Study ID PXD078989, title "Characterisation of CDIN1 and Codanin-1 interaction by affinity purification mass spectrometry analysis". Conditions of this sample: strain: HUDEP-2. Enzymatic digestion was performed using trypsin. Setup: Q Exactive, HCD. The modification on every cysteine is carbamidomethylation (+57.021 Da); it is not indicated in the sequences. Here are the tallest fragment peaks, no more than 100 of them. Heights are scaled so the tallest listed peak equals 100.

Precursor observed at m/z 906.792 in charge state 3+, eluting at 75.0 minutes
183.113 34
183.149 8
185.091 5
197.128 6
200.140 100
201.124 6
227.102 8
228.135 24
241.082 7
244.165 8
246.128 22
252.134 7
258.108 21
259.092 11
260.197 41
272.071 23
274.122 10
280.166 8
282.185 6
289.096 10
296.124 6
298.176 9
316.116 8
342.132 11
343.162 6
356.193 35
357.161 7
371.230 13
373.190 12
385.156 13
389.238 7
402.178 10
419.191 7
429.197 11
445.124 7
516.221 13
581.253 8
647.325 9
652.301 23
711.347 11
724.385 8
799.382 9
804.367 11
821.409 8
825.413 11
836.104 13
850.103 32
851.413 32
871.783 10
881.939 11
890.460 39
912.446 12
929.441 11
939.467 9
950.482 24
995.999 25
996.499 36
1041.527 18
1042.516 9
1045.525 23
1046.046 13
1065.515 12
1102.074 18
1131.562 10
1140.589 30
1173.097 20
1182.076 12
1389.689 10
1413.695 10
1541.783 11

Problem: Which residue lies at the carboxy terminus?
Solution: Lysine (K).

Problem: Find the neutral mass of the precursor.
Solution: 2717.354 Da [(m/z − 1.00728) × 3].

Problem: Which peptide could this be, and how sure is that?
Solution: NLQCLVIDEADRILDVGFEEELK, secure, 99%

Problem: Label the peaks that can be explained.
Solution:
260.197	y2
389.238	y3
647.325	y5
851.413	y7
950.482	y8
1065.515	y9
724.385	y12++
881.939	y15++
939.467	y16++
995.999	y17++
1045.525	y18++
1102.074	y19++
1182.076	y20++
228.135	b2
356.193	b3
516.221	b4
371.230	y3-H2O
1173.097	y20-H2O++
711.347	b6-NH3
200.140	a2
241.082	internal EE-H2O
246.128	internal CL-CO
259.092	internal EE
274.122	internal CL
289.096	internal QC
316.116	internal DEA
373.190	internal CLV
402.178	internal LQC
419.191	internal DVGF
429.197	internal IDEA
996.499	y17++ isotope